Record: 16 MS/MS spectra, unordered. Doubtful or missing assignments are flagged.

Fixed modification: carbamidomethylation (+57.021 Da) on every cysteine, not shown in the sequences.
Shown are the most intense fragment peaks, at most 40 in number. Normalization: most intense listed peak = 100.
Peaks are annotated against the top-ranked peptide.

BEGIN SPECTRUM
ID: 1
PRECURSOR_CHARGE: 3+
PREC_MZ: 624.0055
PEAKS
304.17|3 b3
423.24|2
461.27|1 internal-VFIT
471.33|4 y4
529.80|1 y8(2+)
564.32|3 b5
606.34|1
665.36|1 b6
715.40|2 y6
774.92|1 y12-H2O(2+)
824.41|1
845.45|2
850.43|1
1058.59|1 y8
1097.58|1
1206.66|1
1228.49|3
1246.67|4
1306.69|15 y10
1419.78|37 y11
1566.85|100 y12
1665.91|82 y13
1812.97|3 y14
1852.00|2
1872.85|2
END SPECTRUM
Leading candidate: GFVFITFK(hib)EEDPVKK
Match confidence: highly likely, 90%
Chemical formula: C90H136N18O25; Bond coverage: 9 of 14; Observed mass: 1868.995 Da

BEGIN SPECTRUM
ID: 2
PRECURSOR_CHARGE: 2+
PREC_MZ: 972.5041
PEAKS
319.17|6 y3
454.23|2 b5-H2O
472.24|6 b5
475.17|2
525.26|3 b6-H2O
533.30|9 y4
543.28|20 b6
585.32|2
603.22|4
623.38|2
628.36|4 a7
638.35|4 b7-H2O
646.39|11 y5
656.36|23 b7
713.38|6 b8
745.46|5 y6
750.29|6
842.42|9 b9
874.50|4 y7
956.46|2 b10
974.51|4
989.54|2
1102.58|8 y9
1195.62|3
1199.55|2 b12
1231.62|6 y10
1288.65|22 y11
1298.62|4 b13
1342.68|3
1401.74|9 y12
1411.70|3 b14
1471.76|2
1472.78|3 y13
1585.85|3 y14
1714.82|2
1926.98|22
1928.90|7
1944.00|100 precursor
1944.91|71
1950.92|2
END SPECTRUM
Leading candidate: ASAELALGENNEVLK(hib)SGR
Match confidence: highly likely, 90%
Chemical formula: C81H138N24O31; Bond coverage: 12 of 17; Observed mass: 1942.994 Da

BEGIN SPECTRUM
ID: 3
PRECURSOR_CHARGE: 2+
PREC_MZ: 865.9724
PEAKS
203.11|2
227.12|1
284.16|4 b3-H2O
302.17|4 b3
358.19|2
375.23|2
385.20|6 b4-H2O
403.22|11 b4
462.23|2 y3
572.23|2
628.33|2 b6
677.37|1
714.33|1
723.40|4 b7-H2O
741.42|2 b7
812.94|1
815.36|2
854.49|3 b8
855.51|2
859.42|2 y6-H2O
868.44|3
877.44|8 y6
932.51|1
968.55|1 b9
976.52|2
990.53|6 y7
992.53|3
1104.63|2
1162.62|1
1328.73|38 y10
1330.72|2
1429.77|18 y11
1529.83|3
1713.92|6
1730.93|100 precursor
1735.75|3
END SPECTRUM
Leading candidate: TTVTPQIINSK(hib)WEK
Match confidence: highly likely, 90%
Chemical formula: C78H127N19O25; Bond coverage: 7 of 13; Observed mass: 1729.930 Da

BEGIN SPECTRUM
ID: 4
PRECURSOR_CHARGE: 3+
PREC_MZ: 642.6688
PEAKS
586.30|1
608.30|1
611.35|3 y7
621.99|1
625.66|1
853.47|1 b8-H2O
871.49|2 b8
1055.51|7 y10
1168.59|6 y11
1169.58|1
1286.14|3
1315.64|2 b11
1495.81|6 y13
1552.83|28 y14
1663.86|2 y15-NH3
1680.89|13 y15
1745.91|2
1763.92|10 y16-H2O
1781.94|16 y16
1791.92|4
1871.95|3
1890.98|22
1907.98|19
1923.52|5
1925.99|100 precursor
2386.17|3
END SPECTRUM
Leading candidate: GSTQGK(hib)ILCFHGPPGVGK
Match confidence: less likely, 35%
Observed mass: 1924.985 Da

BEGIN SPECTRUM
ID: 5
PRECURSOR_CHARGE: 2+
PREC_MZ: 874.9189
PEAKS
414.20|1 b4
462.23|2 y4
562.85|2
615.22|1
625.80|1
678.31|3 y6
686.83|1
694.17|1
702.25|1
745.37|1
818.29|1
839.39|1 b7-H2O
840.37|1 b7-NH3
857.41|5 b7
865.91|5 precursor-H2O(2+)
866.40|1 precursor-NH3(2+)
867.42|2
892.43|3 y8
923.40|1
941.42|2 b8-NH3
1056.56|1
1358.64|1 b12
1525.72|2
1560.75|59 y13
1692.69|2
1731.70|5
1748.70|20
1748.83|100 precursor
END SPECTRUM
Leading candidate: STPQDNK(hib)TISEAESR
Match confidence: about even, 40%
Observed mass: 1747.823 Da

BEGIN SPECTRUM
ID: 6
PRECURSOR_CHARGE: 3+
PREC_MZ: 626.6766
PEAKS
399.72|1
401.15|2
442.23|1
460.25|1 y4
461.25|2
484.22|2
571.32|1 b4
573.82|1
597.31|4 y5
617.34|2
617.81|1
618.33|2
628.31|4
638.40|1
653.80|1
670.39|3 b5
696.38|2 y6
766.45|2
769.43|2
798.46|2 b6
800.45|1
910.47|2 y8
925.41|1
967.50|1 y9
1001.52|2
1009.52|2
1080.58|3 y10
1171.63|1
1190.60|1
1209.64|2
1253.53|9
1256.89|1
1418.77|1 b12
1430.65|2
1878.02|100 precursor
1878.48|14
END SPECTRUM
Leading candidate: RK(lac)DVVQLGDVVHGVER
Match confidence: less likely, 35%
Observed mass: 1877.008 Da

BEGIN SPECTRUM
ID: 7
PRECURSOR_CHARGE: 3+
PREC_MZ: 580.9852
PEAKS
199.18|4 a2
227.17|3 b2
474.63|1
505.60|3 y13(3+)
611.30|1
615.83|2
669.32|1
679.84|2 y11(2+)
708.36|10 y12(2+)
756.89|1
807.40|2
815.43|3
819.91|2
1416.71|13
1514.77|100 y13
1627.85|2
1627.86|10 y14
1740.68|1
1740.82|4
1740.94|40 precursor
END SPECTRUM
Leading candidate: IIVGENFIHFHISSK
Match confidence: more likely than not, 75%
Observed mass: 1739.934 Da

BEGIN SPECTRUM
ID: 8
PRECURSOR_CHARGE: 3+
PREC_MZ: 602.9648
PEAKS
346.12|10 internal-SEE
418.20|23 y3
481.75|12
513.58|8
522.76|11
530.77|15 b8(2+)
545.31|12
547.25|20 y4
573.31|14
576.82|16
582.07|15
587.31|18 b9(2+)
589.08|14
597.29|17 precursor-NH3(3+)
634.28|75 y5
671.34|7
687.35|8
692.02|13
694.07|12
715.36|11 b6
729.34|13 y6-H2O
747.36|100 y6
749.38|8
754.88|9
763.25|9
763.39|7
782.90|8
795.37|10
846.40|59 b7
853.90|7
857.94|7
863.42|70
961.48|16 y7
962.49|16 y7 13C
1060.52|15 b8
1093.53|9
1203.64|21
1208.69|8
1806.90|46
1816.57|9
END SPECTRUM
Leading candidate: RLQGEMMK(hib)LSEENR
Match confidence: about even, 40%
Observed mass: 1805.873 Da

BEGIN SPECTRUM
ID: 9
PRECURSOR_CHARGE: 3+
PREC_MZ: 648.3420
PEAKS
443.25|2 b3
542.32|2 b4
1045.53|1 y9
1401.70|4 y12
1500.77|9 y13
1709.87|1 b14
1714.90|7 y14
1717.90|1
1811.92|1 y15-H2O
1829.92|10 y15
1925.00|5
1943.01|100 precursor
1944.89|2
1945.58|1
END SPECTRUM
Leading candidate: IDK(hib)VNEIVETNRPDSK
Match confidence: about even, 40%
Observed mass: 1942.004 Da

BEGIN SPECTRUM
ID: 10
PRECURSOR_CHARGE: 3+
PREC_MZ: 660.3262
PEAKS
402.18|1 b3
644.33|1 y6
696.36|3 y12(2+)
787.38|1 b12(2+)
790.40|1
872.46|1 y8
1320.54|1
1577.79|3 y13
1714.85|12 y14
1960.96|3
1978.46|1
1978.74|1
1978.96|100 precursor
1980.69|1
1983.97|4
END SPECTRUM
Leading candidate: TYHWASFK(hib)DIHTTTGK
Match confidence: less likely, 35%
Observed mass: 1977.957 Da

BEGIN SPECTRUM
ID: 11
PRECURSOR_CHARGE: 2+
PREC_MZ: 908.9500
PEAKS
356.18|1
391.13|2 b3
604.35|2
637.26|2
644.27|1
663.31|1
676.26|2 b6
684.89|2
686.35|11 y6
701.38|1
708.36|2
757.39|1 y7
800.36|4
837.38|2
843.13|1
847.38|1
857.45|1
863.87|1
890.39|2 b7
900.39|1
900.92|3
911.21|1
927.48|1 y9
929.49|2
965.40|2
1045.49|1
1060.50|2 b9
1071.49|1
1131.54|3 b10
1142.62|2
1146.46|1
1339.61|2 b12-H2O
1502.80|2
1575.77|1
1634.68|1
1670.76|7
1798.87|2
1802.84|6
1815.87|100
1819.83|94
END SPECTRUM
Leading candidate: NEM(ox)VGEK(hib)GLAPEVADR
Match confidence: about even, 40%
Observed mass: 1815.885 Da

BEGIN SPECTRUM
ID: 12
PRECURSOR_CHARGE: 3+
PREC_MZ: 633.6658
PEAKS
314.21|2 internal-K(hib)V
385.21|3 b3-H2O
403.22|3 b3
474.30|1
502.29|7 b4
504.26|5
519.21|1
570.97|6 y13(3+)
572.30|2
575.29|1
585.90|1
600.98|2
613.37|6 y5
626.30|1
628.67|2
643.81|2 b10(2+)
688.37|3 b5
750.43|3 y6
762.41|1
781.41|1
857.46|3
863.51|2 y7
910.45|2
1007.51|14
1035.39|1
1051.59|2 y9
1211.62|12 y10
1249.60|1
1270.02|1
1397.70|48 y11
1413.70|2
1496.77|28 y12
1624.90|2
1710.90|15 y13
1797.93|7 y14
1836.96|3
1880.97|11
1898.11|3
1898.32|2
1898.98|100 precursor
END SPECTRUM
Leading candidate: TSK(hib)VWCTSLHPELVR
Match confidence: highly likely, 90%
Chemical formula: C84H135N23O25S; Bond coverage: 9 of 14; Observed mass: 1897.976 Da

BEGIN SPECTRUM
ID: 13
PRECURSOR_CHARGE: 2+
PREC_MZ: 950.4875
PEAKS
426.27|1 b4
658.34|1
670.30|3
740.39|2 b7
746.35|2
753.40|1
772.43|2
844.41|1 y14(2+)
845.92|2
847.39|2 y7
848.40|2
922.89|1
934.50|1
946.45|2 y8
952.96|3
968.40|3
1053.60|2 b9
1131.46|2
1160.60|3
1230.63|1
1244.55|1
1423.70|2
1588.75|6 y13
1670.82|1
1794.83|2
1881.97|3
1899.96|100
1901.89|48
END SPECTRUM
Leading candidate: VLVNDAQK(hib)VTEGQQER
Match confidence: about even, 40%
Observed mass: 1898.960 Da

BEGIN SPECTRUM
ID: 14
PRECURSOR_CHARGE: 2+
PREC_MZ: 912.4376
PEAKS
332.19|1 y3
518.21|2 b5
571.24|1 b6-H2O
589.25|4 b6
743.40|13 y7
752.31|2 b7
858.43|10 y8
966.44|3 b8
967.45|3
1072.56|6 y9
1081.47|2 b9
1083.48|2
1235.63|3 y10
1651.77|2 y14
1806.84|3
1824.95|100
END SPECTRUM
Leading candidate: TATDEAYK(hib)DPSNLQGK
Match confidence: about even, 40%
Observed mass: 1822.861 Da

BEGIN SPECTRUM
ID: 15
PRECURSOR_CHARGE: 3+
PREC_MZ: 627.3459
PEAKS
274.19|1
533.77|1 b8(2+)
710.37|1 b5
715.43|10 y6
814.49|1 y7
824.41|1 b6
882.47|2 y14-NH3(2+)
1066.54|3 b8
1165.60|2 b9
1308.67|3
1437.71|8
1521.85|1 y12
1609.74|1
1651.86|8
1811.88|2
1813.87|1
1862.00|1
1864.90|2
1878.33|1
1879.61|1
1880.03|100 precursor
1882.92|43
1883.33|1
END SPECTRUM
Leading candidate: VMQHK(hib)NIEVPFKPAR
Match confidence: about even, 40%
Observed mass: 1879.016 Da

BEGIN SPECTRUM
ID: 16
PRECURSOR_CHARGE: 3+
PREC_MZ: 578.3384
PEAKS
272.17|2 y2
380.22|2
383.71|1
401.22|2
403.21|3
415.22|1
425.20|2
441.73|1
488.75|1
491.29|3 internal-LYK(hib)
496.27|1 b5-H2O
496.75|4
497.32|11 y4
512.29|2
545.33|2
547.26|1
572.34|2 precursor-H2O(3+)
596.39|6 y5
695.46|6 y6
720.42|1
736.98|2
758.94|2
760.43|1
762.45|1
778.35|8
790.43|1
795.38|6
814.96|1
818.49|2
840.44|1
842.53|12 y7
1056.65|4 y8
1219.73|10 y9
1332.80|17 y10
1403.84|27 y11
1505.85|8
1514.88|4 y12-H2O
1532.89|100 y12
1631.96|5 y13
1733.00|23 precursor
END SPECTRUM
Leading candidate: TVEALYK(hib)FVVPKPR
Match confidence: highly likely, 90%
Chemical formula: C83H133N19O21; Bond coverage: 11 of 13; Observed mass: 1731.993 Da

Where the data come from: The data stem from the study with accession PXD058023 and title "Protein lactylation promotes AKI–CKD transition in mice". The sample analysed here came from Mus musculus. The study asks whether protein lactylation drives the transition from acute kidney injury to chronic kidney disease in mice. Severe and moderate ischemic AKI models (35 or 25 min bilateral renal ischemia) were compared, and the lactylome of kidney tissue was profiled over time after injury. Digestion of the proteins employed trypsin. Measurements were performed with timsTOF Pro as the instrument. Note that fragments of known charge are reported as if singly charged.